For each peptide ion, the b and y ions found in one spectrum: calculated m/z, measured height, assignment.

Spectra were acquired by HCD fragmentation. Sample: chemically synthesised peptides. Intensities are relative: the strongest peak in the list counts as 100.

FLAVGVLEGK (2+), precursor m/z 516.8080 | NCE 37
261.160 | 100.0 = b2; 602.351 | 57.0 = y6; 446.261 | 52.0 = y4; 772.456 | 52.0 = y8; 204.134 | 48.0 = y2; 333.177 | 39.0 = y3; 332.197 | 31.0 = b3; 701.419 | 26.0 = y7;
545.329 | 9.0 = y5; 147.113 | 7.0 = y1; 885.540 | 5.0 = y9

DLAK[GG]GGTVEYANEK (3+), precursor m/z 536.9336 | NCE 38
624.299 | 100.0 = y5; 461.235 | 81.0 = y4; 753.341 | 81.0 = y6; 229.118 | 67.0 = b2; 390.198 | 64.0 = y3; 1067.500 | 51.0 = y10; 276.155 | 29.0 = y2; 147.113 | 23.0 = y1;
852.410 | 17.0 = y7; 757.384 | 14.0 = b7; 300.155 | 12.0 = b3; 542.293 | 10.0 = b4; 1010.479 | 10.0 = y9; 655.323 | 7.0 = y11++; 953.457 | 6.0 = y8; 599.315 | 5.0 = b5;
312.653 | 4.0 = y5++; 493.251 | 4.0 = b9++; 656.336 | 3.0 = b6; 856.452 | 3.0 = b8

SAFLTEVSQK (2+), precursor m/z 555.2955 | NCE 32
691.362 | 100.0 = y6; 804.446 | 49.0 = y7; 306.145 | 44.0 = b3; 362.203 | 29.0 = y3; 951.515 | 28.0 = y8; 159.076 | 26.0 = b2; 590.314 | 22.0 = y5; 461.272 | 17.0 = y4;
147.113 | 8.0 = y1; 275.171 | 6.0 = y2; 476.261 | 4.0 = y8++; 419.229 | 3.0 = b4; 520.277 | 2.0 = b5; 346.185 | 1.0 = y6++; 402.727 | 1.0 = y7++